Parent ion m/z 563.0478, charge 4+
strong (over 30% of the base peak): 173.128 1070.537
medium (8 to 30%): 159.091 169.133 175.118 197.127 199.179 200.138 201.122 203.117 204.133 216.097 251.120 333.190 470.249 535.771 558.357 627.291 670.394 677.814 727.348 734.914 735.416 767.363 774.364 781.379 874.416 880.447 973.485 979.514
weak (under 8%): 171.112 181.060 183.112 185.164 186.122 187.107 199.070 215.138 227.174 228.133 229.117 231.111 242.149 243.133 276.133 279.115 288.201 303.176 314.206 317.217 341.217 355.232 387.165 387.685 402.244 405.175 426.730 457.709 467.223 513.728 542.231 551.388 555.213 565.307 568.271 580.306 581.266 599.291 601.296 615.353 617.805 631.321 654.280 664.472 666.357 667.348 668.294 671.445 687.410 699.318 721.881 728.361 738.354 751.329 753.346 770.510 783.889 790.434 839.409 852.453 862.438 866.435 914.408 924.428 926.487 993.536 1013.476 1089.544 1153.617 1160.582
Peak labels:
159.091  imm(W)
173.128  a2+
183.112  b2-H2O+
201.122  b2+
314.206  b3+
333.190  y2+
341.217  internal LLN
387.165  internal FQE-H2O
405.175  internal FQE
470.249  y3+
535.771  y8++
542.231  internal FQEH
599.291  y4+
601.296  internal PVFQE
727.348  y5+
738.354  internal PVFQEH
874.416  y6+
973.485  y7+
1070.537  y8+
Putative peptide: SILLNSHTDVVPVFQEHWK
Probability: 99%
Mods: none
Precursor mass error: -0.9 ppm
Intensity explained: 35%
Bond coverage: 9 of 18
Source protein: N-acyl-aliphatic-L-amino acid amidohydrolase (ACY1, A0A671YCV1)
Measured neutral mass: 2248.162 Da
Residues whose order the peaks leave open: S1-I2, L4-V11, W18-K19

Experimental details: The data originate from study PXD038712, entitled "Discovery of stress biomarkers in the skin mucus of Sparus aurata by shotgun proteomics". Species sampled: Sparus aurata. Experimental condition: material: skin mucus; treatment: hypoxia. Enzyme: trypsin. The experiment used Q Exactive as its mass spectrometer.